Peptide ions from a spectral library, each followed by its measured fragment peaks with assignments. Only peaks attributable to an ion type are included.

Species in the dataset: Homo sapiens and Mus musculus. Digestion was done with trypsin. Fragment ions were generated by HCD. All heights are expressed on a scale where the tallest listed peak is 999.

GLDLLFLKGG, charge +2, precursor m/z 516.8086
120.081, 352 Imm-F
143.118, 999 a2
171.113, 510 b2
258.145, 33 a3
261.156, 771 y3
286.139, 785 b3
342.202, 316 LDL internal
371.229, 121 a4
374.240, 498 y4
399.224, 152 b4
489.271, 110 DLLF internal
521.309, 271 y5
634.393, 103 y6
659.374, 34 b6
Match confidence: very high, 98%

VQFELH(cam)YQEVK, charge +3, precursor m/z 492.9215
101.071, 166 Imm-Q
102.055, 193 Imm-E
110.072, 187 Imm-H
120.081, 999 Imm-F
129.102, 734 y1-H2O
130.086, 464 y1-NH3
136.076, 253 Imm-Y
147.113, 571 y1
211.107, 185 b2-NH3
228.134, 192 b2
246.181, 366 y2
357.213, 61 y3-H2O
584.281, 77 FELH(cam) internal
625.313, 89 y9++
666.344, 132 y5
680.829, 73 y10-NH3++
860.424, 106 y6
Match confidence: high, 90%

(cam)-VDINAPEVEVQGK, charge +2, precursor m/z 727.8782
101.071, 75 Imm-Q
102.056, 48 Imm-E
129.102, 999 a1
130.086, 81 y1-NH3
147.113, 121 y1
186.124, 49 y2-H2O
200.140, 79 IN-CO internal
201.123, 50 DI-CO internal
204.135, 137 y2
227.103, 104 PE internal
228.134, 71 IN internal
229.118, 47 DI internal
244.129, 203 a2
272.124, 945 b2
299.172, 47 INA internal
314.182, 46 y3-H2O
315.165, 64 y3-NH3
326.172, 68 PEV internal
332.193, 131 y3
385.208, 135 b3
397.210, 57 APEV internal
431.261, 103 y4
455.213, 114 PEVE internal
499.250, 114 b4
554.284, 68 PEVEV internal
560.305, 94 y5
570.288, 134 b5
659.376, 74 y6
682.342, 56 PEVEVQ internal
885.467, 413 y8
956.507, 113 y9
1070.547, 165 y10
1183.635, 79 y11
1298.657, 48 y12
Match confidence: high, 85%

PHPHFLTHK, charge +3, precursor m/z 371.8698
110.072, 930 Imm-H
120.081, 452 Imm-F
129.102, 258 y1-H2O
130.086, 161 y1-NH3
147.113, 136 y1
207.124, 274 a2
217.108, 44 b2-H2O
235.119, 999 b2
239.114, 110 TH internal
266.161, 104 y2-H2O
284.172, 95 y2
285.134, 45 HF internal
352.198, 39 LTH internal
367.210, 49 y3-H2O
382.187, 45 PHF internal
382.714, 65 y6-H2O++
385.219, 102 y3
391.719, 105 y6++
431.240, 60 y7-H2O++
440.245, 94 y7++
441.239, 32 a4
469.230, 92 b4
480.295, 38 y4-H2O
498.301, 83 y4
499.768, 59 y8-H2O++
596.320, 26 PHFLT internal
627.363, 63 y5-H2O
645.371, 137 y5
733.374, 27 PHFLTH internal
764.419, 27 y6-H2O
782.430, 49 y6
879.490, 26 y7
Match confidence: very high, 99%